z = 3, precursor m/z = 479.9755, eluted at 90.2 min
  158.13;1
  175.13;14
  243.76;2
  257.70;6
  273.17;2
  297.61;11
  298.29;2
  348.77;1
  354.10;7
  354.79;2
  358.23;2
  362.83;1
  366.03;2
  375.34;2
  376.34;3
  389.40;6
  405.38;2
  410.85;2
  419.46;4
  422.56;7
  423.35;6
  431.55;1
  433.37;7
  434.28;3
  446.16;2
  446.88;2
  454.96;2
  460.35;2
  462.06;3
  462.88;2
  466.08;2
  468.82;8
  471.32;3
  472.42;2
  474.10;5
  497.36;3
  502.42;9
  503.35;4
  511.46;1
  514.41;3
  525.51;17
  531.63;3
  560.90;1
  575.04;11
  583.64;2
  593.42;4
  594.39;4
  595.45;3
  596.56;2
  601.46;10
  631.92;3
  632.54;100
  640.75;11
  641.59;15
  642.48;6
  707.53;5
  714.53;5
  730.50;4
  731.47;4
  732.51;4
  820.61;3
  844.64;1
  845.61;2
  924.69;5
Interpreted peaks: [(175.13, "y1 +R"), (389.40, "y3 +VD"), (502.42, "y4 +L"), (601.46, "y5 +V"), (714.53, "y6 +L"), (924.69, "y8 +PL"), (514.41, "b2 +(tmt)-QR"), (419.46, "b5(2+) +PLL"), (468.82, "b6(2+) +V"), (525.51, "b7(2+) +L"), (575.04, "b8(2+) +V"), (632.54, "b9(2+) +D"), (497.36, "b2-NH3"), (593.42, "b3-H2O"), (707.53, "b4-NH3"), (820.61, "b5-NH3"), (503.35, "y4 M+1")]
Putative peptide: (tmt)-QRPLLVLVDR, probability 0.99
Modified residues: a TMT 6/10/11-plex tag on the N-terminus | Intensity explained: 57% | Bond coverage: 7 of 9 | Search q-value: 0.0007 | Source protein: Sec1 family domain-containing protein 1 (SCFD1, Q8WVM8) | Location: 254-263 | Organism: Homo sapiens | Precursor neutral mass: 1436.905 Da | Specificity: one end was not made by the enzyme | Residues the ladder does not order: Q1-R2, P3-L4

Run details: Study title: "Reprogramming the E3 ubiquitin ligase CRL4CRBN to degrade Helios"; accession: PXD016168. Species sampled: Homo sapiens. Recorded for this sample: run type: fraction series; strain: Jurkat; material: cells; health: T-cell acute lymphoblastic leukemia cell line; time: 4 hours; tmt channels: vehicle (DMSO) x3, ALV1 1 µM, ALV2 1 µM; fraction: 13. enzyme=trypsin. Instrument: Orbitrap Fusion Lumos; fragmentation: CID. Fragment m/z values are accurate only to about 0.5.